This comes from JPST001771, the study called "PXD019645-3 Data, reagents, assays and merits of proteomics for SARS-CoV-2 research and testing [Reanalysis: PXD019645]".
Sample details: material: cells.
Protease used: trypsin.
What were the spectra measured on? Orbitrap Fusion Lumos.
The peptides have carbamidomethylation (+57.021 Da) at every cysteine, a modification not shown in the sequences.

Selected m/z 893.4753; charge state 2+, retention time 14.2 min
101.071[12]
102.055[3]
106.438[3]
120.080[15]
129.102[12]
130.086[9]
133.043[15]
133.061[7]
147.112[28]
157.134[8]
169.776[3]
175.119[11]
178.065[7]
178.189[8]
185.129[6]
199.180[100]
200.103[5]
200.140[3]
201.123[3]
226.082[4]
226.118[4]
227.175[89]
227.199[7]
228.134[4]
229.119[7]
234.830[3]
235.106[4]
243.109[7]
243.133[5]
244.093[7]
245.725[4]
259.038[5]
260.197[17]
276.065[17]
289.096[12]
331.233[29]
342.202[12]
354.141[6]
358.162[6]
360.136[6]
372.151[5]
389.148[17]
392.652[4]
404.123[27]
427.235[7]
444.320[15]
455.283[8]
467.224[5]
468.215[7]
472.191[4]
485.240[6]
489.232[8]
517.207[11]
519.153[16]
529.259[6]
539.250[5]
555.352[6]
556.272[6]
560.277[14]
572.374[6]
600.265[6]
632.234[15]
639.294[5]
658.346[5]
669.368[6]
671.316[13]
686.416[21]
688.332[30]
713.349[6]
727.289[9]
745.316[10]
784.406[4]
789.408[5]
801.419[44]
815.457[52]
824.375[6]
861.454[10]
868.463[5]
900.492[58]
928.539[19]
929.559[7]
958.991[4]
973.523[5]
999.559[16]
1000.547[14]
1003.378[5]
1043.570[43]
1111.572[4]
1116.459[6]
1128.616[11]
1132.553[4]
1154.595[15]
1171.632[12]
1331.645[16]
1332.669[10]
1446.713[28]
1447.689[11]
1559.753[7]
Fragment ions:
147.112 y1
260.197 y2
331.233 y3
444.320 y4
572.374 y5
686.416 y6
815.457 y7
928.539 y8
1043.570 y9
1171.632 y10
1331.645 y11
1446.713 y12
1559.753 y13
227.175 b2
455.283 b4
129.102 y1-18
130.086 y1-17
555.352 y5-17
1154.595 y10-17
199.180 a2
157.134 internal LA-28
185.129 internal LA
201.123 internal LD-28
229.119 internal LD
243.109 internal NQ
243.133 internal IE
244.093 internal QD
276.065 internal DC
289.096 internal CQ
342.202 internal LLD
354.141 internal ENQ-18
358.162 internal DIE
372.151 internal ENQ
389.148 internal LDC
404.123 internal DCQ
517.207 internal LDCQ
101.071 immonium Q
102.055 immonium E
133.043 immonium C(cam)
Interpretation: LLLDCQDIENQLAIK [almost certain, 99%]
Modifications: only the fixed ones; Calculated monoisotopic mass: 1784.9342 Da; Precursor error: +1.0 ppm; Backbone bonds with an ion: 13 of 14; Neutral mass: 1784.936 Da; Order not shown by the fragments: none